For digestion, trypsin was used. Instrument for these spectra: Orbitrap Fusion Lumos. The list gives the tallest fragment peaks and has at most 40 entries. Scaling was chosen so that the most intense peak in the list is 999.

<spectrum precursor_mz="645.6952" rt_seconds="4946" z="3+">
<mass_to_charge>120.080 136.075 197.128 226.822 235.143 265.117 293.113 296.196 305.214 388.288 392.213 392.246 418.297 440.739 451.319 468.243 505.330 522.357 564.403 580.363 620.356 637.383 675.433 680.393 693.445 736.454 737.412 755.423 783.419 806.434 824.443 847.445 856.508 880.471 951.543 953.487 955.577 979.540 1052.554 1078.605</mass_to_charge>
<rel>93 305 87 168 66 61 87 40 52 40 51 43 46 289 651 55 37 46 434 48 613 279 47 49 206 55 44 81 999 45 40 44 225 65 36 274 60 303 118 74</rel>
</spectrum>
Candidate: [+304.2071]-LFN[+0.9840]GSEVFVGEK[+304.2071]
Reliability: 0.98
Modified residues: a TMTpro tag on the N-terminus, deamidation on N3 and a TMTpro tag on K12; Molecular formula: C77[13C]14H141N15[15N]4O26; Calculated monoisotopic mass: 1934.0646 Da; Explained intensity: 38%; Bonds covered: 10 of 11; From protein: FecR protein domain-containing protein (Bd3031, Q6MIW4); Protein positions: 70-81; Taxon: Bdellovibrio bacteriovorus; Measured neutral mass: 1934.064 Da
Fragment ions:
120.080: F immonium
305.214: whole tag
418.297: b1+
451.319: y1+
580.363: y2+
620.356: y3-NH3+
637.383: y3+
680.393: b3+
736.454: y4+
737.412: b4+
806.434: b5-H2O+
824.443: b5+
953.487: b6+
1052.554: b7+